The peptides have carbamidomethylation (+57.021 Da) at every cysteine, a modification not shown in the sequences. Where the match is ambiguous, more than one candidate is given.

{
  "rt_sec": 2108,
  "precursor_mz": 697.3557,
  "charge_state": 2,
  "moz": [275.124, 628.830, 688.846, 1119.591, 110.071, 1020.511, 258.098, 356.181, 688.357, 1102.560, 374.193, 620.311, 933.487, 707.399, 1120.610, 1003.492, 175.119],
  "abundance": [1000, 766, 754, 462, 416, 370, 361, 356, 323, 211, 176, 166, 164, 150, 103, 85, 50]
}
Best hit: HHVSPEGVYRGR
Confidence in the match: firm, 99%
Molecular formula: C60H92N22O17; Precursor mass error: -3.0 ppm; Matched intensity: 92%; Protein: Large ribosomal subunit protein bL32 (rpmF, Q88LL9); Protein positions: 40-51; Neutral mass: 1392.697 Da; Order taken from the database: P5-E6, G7-G11
Peak identities: 275.12 is b2+; 628.83 is y11++; 688.85 is parent-NH3++; 1119.59 is y10+; 110.07 is imm. H; 1020.51 is y9+; 356.18 is b3-H2O+; 688.36 is parent-H2O++; 1102.56 is y10-NH3+; 374.19 is b3+; 620.31 is y11-NH3++; 933.49 is y8+; 707.40 is y6+; 1003.49 is y9-NH3+; 175.12 is y1+

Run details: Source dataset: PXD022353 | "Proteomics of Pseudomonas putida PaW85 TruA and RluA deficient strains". The sample was prepared from Pseudomonas putida KT2440. Recorded for this sample: strain: PaW85 (KT2440 isogenic); material: whole cells; genotype: truA deletion; medium: M9 glucose + casamino acids; time: mid-log phase. Proteolysis: trypsin. MS instrument: LTQ Orbitrap XL.